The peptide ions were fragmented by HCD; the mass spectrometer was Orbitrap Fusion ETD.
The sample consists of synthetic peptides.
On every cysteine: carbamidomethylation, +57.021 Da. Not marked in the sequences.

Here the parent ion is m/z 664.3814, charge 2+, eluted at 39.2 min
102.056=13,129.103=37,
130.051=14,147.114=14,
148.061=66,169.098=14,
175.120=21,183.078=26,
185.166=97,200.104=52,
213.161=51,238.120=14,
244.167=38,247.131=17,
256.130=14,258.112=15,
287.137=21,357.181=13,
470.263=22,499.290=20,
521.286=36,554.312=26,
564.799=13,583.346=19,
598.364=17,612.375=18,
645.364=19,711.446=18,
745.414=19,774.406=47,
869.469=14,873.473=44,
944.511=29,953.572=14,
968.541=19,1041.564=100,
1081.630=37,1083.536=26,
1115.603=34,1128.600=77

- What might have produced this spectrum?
  LVEQLKLEAGVE
Assignment confidence: 0.99

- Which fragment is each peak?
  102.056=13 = imm. E,129.103=37 = unassigned,
130.051=14 = y1-H2O,147.114=14 = unassigned,
148.061=66 = y1,169.098=14 = unassigned,
175.120=21 = unassigned,183.078=26 = unassigned,
185.166=97 = a2,200.104=52 = unassigned,
213.161=51 = b2,238.120=14 = unassigned,
244.167=38 = unassigned,247.131=17 = y2,
256.130=14 = unassigned,258.112=15 = EAG internal,
287.137=21 = unassigned,357.181=13 = y4-H2O,
470.263=22 = b4,499.290=20 = EQLK internal,
521.286=36 = unassigned,554.312=26 = unassigned,
564.799=13 = unassigned,583.346=19 = b5,
598.364=17 = unassigned,612.375=18 = unassigned,
645.364=19 = unassigned,711.446=18 = b6,
745.414=19 = y7,774.406=47 = unassigned,
869.469=14 = unassigned,873.473=44 = unassigned,
944.511=29 = unassigned,953.572=14 = b8,
968.541=19 = y9-H2O,1041.564=100 = unassigned,
1081.630=37 = b10,1083.536=26 = unassigned,
1115.603=34 = y10,1128.600=77 = unassigned

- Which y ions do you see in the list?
  y1, y2, y7 and y10.

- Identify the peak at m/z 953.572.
  What appears at m/z 953.572 is b8, namely the first 8 residues (LVEQLKLE), charge 1+.

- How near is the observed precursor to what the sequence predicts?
  The theoretical value, m/z 664.3770, yields a relative error of +6.6 ppm.

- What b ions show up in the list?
  b2, b4, b5, b6, b8 and b10.